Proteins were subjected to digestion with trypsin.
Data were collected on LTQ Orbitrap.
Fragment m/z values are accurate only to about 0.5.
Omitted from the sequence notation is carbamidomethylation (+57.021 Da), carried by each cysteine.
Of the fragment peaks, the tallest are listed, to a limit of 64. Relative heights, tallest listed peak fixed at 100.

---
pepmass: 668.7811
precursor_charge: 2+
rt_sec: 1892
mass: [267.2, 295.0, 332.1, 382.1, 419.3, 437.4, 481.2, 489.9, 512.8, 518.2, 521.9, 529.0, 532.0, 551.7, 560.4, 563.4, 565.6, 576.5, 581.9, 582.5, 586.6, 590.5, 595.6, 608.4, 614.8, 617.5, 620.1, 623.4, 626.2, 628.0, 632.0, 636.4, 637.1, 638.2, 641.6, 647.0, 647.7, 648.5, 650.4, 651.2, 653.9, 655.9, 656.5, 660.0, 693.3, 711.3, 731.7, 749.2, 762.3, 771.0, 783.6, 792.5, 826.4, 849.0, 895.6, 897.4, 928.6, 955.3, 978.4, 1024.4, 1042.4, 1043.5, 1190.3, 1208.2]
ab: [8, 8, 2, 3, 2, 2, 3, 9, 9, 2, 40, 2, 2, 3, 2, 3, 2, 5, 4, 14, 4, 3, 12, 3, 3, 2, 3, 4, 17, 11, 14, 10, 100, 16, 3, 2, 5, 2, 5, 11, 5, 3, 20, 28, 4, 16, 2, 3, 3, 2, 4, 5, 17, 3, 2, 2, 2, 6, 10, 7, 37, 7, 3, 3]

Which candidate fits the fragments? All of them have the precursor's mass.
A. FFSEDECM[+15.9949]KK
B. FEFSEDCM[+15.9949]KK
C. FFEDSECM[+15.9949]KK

The answer is A. Looking at matched b and y ions, we get 11 for A, 4 for B and 8 for C.

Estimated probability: 99%
Ion assignments: 267.2 a2, 295.0 b2, 382.1 b3, 512.8 y8-H2O^2+, 521.9 y8^2+, 595.6 y9^2+ or b9^2+, 626.2 b5, 660.0 precursor-H2O^2+, 693.3 y5-H2O, 711.3 y5, 826.4 y6, 897.4 b7-H2O, 955.3 y7, 1024.4 y8-H2O, 1042.4 y8, 1043.5 y8 iso1, 1190.3 b9